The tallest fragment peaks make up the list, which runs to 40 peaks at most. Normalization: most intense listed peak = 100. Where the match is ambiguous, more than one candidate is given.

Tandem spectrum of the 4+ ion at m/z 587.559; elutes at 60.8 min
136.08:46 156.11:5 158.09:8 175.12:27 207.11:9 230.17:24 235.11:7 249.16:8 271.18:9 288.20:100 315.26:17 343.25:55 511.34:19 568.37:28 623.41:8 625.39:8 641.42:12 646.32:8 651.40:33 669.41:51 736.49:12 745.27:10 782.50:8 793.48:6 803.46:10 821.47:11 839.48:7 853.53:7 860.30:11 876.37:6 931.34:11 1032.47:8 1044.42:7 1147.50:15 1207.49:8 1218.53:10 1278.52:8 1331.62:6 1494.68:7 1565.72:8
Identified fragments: y1+ +R at 175.12; y2+ +L at 288.20; y5+ +NED at 646.32; y7+ +DD at 876.37; y8+ +R at 1032.47; y9+ +N[Deamidated] at 1147.50; y10+ +A at 1218.53; y11+ +L at 1331.62; y12+ +Y at 1494.68; y13+ +A at 1565.72; b1+ +[TMT6plex]-L at 343.25; b3+ +PA at 511.34; b4+ +G at 568.37; b5+ +T at 669.41; b6+ +I at 782.50; b7+ +A at 853.53; y1-NH3+ at 158.09; y2-NH3+ at 271.18; b5-H2O+ at 651.40; a1+ at 315.26; a5+ at 641.42; AY-CO internal at 207.11; AY internal at 235.11; imm. Y at 136.08; whole tag at 230.17
Peptide: [TMT6plex]-LPAGTIAYLAN[Deamidated]RDDNEDLR
Match confidence: 95%
Bond coverage: 14 of 18; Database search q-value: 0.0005; Measured neutral mass: 2346.207 Da; Order not fixed by the main ion series: P2-A3, N15-D17

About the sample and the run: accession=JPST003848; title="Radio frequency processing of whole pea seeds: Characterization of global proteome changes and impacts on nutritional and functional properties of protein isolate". Taxon: Lathyrus oleraceus subsp. oleraceus. Experimental condition: material: seed protein isolate. The digestion used trypsin. The spectra were recorded on Q Exactive.